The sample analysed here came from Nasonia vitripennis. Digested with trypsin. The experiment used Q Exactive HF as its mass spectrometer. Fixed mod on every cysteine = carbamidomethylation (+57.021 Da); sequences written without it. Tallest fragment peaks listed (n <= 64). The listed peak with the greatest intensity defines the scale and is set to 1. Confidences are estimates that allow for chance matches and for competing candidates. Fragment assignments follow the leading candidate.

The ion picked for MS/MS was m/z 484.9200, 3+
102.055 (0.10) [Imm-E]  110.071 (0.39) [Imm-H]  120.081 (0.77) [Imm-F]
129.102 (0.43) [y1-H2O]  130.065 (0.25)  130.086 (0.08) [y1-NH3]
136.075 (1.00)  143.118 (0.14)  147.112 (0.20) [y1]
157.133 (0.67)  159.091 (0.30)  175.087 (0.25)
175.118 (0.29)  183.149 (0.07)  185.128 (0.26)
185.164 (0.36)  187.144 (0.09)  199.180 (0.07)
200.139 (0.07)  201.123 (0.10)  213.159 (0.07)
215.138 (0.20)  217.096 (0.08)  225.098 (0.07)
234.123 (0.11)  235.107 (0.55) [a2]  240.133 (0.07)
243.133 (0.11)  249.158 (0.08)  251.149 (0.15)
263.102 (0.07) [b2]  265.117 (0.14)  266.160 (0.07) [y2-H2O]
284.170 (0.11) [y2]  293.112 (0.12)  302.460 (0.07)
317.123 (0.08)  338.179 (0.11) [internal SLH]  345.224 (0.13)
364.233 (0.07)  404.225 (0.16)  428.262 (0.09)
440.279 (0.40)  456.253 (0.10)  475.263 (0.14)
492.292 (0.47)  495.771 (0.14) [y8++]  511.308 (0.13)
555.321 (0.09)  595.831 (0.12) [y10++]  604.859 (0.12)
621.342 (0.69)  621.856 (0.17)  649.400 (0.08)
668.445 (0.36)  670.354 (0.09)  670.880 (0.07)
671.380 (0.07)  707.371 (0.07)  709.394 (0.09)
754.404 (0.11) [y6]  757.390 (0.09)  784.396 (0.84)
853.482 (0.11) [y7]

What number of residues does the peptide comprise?
Residue count: 12.

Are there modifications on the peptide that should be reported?
No.

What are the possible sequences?
DFSLHVIEEVHK
Probability correct: 99%
Close rivals: -

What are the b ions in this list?
b2.

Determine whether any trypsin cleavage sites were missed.
No missed cleavages.